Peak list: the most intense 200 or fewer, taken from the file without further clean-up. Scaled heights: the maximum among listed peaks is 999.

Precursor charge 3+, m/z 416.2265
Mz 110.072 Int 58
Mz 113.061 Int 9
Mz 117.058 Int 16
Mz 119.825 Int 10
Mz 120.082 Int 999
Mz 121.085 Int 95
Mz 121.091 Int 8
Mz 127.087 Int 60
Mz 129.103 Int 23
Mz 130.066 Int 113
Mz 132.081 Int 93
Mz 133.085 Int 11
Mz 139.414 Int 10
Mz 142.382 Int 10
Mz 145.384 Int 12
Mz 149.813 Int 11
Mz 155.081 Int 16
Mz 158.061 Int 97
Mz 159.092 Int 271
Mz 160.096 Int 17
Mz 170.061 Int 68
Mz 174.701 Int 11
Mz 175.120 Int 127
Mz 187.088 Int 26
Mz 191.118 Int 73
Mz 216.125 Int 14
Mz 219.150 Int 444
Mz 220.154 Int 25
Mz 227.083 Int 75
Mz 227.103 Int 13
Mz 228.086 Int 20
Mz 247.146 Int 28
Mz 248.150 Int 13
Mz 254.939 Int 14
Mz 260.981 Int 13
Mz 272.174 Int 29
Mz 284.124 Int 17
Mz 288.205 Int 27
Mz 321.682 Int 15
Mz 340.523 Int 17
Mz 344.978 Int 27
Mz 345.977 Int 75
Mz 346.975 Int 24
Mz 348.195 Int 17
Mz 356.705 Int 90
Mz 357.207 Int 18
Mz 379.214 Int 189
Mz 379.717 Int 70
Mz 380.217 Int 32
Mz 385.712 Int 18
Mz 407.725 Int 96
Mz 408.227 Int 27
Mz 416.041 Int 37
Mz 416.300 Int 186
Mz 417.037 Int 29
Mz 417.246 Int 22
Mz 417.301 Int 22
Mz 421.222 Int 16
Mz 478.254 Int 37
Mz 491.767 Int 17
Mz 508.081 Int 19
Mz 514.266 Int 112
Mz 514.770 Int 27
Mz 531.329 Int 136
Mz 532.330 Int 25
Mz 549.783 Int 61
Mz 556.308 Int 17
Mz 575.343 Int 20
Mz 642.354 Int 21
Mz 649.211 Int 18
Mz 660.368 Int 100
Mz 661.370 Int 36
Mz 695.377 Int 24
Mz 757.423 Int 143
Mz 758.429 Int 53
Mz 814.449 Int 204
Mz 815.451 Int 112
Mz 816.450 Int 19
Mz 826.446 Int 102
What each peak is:
175.120	y1 +R
288.205	y2 +L
531.329	y4 +DK
660.368	y5 +Q[Deamidated]
757.423	y6 +P
379.214	y6^2
814.449	y7 +G
407.725	y7^2
247.146	b2 +FV
642.354	y5-18
321.682	y5-18^2
491.767	y8-18^2
219.150	a2
127.087	int(GP-28)
155.081	int(GP)
227.103	int(PQ[Deamidated])
284.124	int(GPQ[Deamidated])
120.082	immonium F
159.092	immonium W
121.085	immonium F iso1
160.096	immonium W iso1
220.154	a2 iso1
379.717	y6^2 iso1
380.217	y6^2 iso2
408.227	y7^2 iso1
532.330	y4 iso1
661.370	y5 iso1
758.429	y6 iso1
815.451	y7 iso1
816.450	y7 iso2
Rank 1: FVWGPQ[Deamidated]DKLR
Confidence: secure, 99%
Other candidates: none
PTMs: deamidation on Q6
Molecular formula: C59H87N15O15
Monoisotopic mass: 1245.6506 Da
Mass error: +5.7 ppm
Backbone bonds with an ion: 7 of 9
From protein: Opioid growth factor receptor (OGFR, Q9NZT2)
Neutral mass: 1245.658 Da
Order not fixed by the main ion series: F1-V2, D7-K8

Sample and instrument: Sample source (organism): Homo sapiens. The enzyme used for digestion was trypsin. Fragmentation was done with HCD.